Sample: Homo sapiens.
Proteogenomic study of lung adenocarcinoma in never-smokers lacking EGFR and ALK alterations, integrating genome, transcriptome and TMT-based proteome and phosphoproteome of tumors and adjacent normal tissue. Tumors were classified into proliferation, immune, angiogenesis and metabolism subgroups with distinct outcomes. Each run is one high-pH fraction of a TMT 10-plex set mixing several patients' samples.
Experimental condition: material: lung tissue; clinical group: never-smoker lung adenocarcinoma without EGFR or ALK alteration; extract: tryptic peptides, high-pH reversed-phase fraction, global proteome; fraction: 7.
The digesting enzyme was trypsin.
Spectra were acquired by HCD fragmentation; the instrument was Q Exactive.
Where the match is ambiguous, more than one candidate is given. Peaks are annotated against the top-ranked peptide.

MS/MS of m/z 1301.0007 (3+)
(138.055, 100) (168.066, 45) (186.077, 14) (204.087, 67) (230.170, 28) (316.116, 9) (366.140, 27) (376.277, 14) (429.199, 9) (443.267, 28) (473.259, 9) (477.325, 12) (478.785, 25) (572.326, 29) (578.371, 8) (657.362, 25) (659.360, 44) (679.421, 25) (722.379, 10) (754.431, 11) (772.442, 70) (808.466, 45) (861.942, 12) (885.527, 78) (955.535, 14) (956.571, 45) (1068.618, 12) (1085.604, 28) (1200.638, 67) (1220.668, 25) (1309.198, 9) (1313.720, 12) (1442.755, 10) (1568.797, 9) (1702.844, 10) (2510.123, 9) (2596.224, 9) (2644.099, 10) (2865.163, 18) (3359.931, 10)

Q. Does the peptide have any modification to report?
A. Yes, the peptide is modified: a TMT 6/10/11-plex tag on the N-terminus, oxidation on M26 and a TMT 6/10/11-plex tag on K33.

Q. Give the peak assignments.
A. y1 +K(+229.16) at 376.28, y2 +T at 477.33, y3 +T at 578.37, y4 +T at 679.42, y5 +E at 808.47, y6 +F at 955.54, y7 +I at 1068.62, b2 +(+229.16)-EN at 473.26, b3 +V at 572.33, b4 +S at 659.36, b5 +I at 772.44, b6 +L at 885.53, b7 +A at 956.57, b8 +E at 1085.60, b9 +D at 1200.64, b10 +L at 1313.72, b11 +E at 1442.76, b5-H2O at 754.43, b13-H2O at 1568.80, int. AED at 316.12, int. LAED at 429.20, tag ion at 230.17

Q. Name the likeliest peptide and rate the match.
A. (+229.16)-ENVSILAEDLEGSLASSVAGPNSESM(+15.99)IFETTTK(+229.16) (probable)